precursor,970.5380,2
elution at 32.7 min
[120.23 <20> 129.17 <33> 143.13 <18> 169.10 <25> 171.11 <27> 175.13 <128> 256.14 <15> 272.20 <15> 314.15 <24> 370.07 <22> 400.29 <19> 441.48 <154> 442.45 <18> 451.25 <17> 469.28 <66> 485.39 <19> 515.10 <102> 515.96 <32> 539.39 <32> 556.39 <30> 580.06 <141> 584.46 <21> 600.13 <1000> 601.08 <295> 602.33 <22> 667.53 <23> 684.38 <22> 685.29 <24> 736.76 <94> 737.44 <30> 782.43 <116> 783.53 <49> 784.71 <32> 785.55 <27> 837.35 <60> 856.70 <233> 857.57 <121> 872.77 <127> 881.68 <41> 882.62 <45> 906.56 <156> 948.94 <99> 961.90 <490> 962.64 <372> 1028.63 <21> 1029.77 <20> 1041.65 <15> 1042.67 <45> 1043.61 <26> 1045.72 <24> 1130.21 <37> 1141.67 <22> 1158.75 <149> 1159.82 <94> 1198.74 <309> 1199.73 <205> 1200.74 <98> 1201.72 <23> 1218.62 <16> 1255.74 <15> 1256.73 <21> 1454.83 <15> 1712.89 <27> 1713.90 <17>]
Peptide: VPASNPTDITFLKPQRR [confident]
Calculated mass: 1939.0639 Da
Intensity explained: 33%
Backbone bonds with an ion: 7 of 16
From protein: Protein cordon-bleu (Cobl, Q5NBX1)
Position in protein: 923-939
Species: Mus musculus
Residues whose order the peaks leave open: V1-P2, A3-N5, P6-D8, T10-L12, P14-R16
Identified fragments:
immonium F 120.23
a2 169.10
y1 175.13
y2-NH3 314.15
y3-H2O or a5 441.48
b5-H2O 451.25
b5 469.28
y4-NH3 539.39
y4 556.39
y9++ 580.06
y5 684.38
y12++ 736.76
b8 782.43
b8 isotope 783.53
y15++ 872.77
p-H2O++ 961.90
y8-NH3 1028.63
y8 1045.72
y9-NH3 1141.67
y9 1158.75
y9 isotope 1159.82
y10-H2O 1255.74

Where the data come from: Species sampled: Mus musculus. Enzymatic digestion was performed using trypsin. Instrument used: Orbitrap Fusion. Fragmentation used: HCD. Low-resolution MS/MS; allow 0.5 m/z on fragment masses.